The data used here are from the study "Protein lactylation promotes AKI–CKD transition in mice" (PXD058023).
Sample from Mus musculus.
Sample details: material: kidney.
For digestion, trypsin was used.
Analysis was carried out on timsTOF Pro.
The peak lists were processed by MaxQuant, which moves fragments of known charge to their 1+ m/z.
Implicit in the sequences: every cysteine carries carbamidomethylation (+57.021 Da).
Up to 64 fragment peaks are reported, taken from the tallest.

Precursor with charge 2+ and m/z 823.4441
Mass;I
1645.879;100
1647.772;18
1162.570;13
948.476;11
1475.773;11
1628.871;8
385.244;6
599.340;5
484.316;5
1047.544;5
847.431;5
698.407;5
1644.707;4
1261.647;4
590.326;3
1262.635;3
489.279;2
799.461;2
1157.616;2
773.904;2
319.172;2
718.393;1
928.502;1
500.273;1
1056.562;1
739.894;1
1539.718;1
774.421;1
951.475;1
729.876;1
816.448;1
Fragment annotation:
y3 +SGR 319.17
y5 +GL 489.28
y6 +T 590.33
y7 +Q 718.39
y8 +E 847.43
y9 +T 948.48
y10 +V 1047.54
y11 +D 1162.57
y12 +V 1261.65
y13 +K(+86.04) 1475.77
y14(2+) +A 773.90
b3 +VAK(+86.04) 385.24
b4 +V 484.32
b5 +D 599.34
b6 +V 698.41
b7 +T 799.46
b8 +E 928.50
b9 +Q 1056.56
b10 +T 1157.62
y13-17(2+) 729.88
p 1645.88
internal AK(+86.04)VD 500.27
Putative IDs: {"VAK(+86.04)VDVTEQTGLSGR": 0.90}
Modified residues: hydroxyisobutyrylation on K3 | Calculated monoisotopic mass: 1644.8683 Da | Share of listed intensity explained: 83% | Backbone bonds with an ion: 11 of 14 | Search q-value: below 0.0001 | Species: Mus musculus | Observed mass: 1644.874 Da | Order not fixed by the main ion series: G11-L12, S13-R15